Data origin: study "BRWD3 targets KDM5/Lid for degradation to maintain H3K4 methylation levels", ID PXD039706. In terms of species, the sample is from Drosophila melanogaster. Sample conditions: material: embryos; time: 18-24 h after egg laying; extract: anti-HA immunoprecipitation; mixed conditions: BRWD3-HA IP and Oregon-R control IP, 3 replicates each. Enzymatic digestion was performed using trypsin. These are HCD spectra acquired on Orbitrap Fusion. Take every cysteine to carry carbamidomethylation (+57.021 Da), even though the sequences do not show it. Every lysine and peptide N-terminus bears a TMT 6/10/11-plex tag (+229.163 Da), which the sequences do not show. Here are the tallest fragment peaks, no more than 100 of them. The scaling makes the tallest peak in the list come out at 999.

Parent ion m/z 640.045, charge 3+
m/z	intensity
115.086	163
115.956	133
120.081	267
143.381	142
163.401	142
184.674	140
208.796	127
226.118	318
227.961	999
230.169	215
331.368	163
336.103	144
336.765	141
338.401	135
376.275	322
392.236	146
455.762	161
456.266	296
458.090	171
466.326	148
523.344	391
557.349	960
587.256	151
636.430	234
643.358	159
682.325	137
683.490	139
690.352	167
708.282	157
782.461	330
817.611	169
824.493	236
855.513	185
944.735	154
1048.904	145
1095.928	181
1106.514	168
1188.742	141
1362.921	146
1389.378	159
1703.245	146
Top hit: IVDPQQALGMLFK
Match confidence: very high, 99%
Runners-up: none close
Chemical formula: C83[13C]8H150N18[15N]2O22S
Explained intensity: 32%
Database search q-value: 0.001
Measured neutral mass: 1917.113 Da
Peaks accounted for:
imm(F): 120.081
intact tag: 230.169
y1: 376.275
y2: 523.344
b3: 557.349
y3: 636.430
b5: 782.461
y5: 824.493